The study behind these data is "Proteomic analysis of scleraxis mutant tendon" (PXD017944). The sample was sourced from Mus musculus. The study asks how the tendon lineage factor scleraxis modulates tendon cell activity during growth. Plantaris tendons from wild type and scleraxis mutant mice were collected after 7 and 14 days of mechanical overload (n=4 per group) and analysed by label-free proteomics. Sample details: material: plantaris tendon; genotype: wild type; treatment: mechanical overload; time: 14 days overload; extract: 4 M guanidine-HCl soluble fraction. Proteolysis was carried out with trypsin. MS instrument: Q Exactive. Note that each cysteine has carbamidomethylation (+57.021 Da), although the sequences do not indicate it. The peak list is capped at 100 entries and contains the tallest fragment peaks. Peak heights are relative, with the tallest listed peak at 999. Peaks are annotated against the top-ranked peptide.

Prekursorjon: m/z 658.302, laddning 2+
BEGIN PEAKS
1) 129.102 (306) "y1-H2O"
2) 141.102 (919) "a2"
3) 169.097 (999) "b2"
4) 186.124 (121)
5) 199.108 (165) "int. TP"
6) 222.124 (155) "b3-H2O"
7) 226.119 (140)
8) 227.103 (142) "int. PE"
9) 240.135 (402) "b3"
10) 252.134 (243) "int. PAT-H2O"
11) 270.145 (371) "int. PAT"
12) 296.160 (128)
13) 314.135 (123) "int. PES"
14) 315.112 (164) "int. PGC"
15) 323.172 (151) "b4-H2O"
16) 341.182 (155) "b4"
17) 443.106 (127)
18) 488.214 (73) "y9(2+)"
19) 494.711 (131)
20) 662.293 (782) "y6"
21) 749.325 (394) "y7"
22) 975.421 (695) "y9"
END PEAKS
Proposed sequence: APATPESPGCSNK (fairly high)
Modifications: only the fixed ones
Formula: C53H86N16O21S
Theoretical neutral mass: 1314.5874 Da
Explained intensity: 91%
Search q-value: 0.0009
Protein: Tenascin-N (Tnn, Q80Z71)
Species: Mus musculus
Measured neutral mass: 1314.589 Da
Specificity: one end was not made by the enzyme